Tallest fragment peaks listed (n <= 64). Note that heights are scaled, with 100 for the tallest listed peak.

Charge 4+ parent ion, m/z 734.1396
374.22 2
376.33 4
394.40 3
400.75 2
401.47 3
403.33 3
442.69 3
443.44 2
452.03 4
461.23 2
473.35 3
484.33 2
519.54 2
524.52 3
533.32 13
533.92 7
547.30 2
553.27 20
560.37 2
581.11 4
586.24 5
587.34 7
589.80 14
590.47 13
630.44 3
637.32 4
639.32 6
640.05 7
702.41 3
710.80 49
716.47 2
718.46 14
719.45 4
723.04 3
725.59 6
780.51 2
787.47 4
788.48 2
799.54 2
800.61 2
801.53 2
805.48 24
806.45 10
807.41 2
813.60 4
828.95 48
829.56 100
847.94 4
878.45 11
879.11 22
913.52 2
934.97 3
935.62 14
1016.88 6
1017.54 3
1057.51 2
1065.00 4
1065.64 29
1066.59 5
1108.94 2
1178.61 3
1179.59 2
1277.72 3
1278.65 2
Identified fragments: 533.32 -> b8^2+, 553.27 -> y14^3+, 587.34 -> b4, 589.80 -> b9^2+, 710.80 -> y18^3+, 718.46 -> b5, 719.45 -> b5 isotope, 723.04 -> y12^2+, 780.51 -> y13^2+, 805.48 -> b6, 806.45 -> b6 isotope, 828.95 -> y14^2+, 878.45 -> y15^2+, 934.97 -> y16^2+, 1016.88 -> y17^2+, 1065.64 -> b8, 1066.59 -> b8 isotope, 1108.94 -> y19^2+, 1178.61 -> b9, 1277.72 -> b10, 1278.65 -> b10 isotope
Suggested sequence: (+229.16)-AQSAMSPYLVPDTQALC(+57.02)HHLPVIR (prob. 90%)
PTMs: a TMT 6/10/11-plex tag on the N-terminus and carbamidomethylation on C17
Theoretical neutral mass: 2932.5254 Da
Intensity explained: 50%
Backbone bonds with an ion: 9 of 23
Species: Homo sapiens
Measured neutral mass: 2932.529 Da
Order taken from the database: A1-A4, T13-R24

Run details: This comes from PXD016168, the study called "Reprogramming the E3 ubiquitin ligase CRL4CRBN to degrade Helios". The specimen is from Homo sapiens. Sample details: run type: fraction series; strain: Jurkat; material: cells; health: T-cell acute lymphoblastic leukemia cell line; time: 4 hours; tmt channels: vehicle (DMSO) x3, ALV1 1 µM, ALV2 1 µM; fraction: 8. Protease for the digest: trypsin. Instrument: Orbitrap Fusion Lumos; fragmentation: CID. Fragments were measured at unit resolution, so match them within 0.5 m/z.